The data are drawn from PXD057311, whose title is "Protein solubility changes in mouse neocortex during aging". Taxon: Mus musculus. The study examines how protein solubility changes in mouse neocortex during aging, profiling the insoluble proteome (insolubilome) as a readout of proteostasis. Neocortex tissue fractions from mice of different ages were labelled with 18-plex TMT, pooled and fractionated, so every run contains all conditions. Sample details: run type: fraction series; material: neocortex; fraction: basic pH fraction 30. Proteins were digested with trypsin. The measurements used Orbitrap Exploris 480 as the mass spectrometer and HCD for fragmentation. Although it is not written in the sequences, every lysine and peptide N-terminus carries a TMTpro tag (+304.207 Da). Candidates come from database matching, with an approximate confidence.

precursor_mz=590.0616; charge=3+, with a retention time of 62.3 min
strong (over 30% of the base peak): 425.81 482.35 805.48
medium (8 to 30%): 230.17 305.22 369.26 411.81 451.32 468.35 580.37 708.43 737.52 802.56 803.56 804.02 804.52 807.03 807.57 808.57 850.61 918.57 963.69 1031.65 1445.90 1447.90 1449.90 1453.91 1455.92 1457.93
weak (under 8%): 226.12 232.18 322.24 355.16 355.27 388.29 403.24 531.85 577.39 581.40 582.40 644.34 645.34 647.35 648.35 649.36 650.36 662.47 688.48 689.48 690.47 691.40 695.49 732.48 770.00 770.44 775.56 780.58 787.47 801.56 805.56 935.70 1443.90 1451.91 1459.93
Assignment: KLLPQEK
ID confidence: very strong
Mods: only the fixed ones; Backbone bonds with an ion: 6 of 6; Species: Mus musculus; Observed mass: 1767.163 Da; Residues whose order the peaks leave open: none
Annotated peaks: internal-PQ = 226.12 | intact tag = 305.22 | internal-PQE = 355.16 | b1++ = 369.26 | y4++ = 403.24 | b2++ = 425.81 | y1 = 451.32 | b3++ = 482.35 | y2 = 580.37 | y3-NH3 = 691.40 | y3 = 708.43 | b1 = 737.52 | y4-H2O = 787.47 | y4 = 805.48 | b2 = 850.61 | y5 = 918.57 | a3 = 935.70 | b3 = 963.69 | y6 = 1031.65